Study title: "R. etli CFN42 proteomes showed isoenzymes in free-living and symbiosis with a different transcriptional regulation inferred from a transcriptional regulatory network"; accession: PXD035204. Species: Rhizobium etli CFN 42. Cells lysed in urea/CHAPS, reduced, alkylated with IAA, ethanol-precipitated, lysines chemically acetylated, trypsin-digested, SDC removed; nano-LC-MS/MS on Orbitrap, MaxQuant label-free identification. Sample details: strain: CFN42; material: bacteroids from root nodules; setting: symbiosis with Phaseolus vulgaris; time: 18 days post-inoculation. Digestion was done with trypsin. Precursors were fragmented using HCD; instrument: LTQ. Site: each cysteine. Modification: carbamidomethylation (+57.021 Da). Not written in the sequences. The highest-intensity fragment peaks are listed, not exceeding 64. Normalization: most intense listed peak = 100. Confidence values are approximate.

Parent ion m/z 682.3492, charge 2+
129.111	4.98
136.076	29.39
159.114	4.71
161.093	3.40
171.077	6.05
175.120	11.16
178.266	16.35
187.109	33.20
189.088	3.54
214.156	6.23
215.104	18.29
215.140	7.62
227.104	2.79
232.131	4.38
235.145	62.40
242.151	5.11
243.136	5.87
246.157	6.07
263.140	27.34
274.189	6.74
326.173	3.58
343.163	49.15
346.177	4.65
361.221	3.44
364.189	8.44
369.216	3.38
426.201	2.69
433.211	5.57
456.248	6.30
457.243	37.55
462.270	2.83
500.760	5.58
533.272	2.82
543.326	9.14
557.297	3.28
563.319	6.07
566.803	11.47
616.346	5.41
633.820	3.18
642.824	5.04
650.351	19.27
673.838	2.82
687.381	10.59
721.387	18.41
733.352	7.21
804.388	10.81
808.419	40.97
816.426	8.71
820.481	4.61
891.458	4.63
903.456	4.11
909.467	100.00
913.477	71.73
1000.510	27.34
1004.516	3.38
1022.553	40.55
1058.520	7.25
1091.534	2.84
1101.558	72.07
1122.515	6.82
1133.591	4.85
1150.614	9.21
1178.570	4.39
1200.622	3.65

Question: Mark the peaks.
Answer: y1+ 175.120, y2+ 246.157, y5+ 616.346, y6+ 687.381, y7+ 816.426, y8+ 913.477, y8++ 457.243, y9+ 1000.510, y9++ 500.760, y10+ 1101.558, y11+ 1200.622, b2+ 263.140, b3+ 364.189, b3-H2O+ 346.177, b4-H2O+ 433.211, a2+ 235.145, precursor-NH3++ 673.838, internal TS-CO 161.093, internal TS-H2O 171.077, internal TS 189.088, internal EL-CO 215.140, internal PE 227.104, internal EL 243.136, internal PEAQ 426.201, imm Y 136.076

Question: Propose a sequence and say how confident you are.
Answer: YVTSPEAQELAR
Confidence: very strong, 99%

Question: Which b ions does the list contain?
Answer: b2 and b3.

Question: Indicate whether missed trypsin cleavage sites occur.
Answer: No, none.

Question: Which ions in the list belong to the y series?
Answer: y1, y2, y5, y6, y7, y8, y9, y10 and y11.

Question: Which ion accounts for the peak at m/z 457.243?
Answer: The identity of the m/z 457.243 peak is y8++: the last 8 residues (PEAQELAR), charge 2+.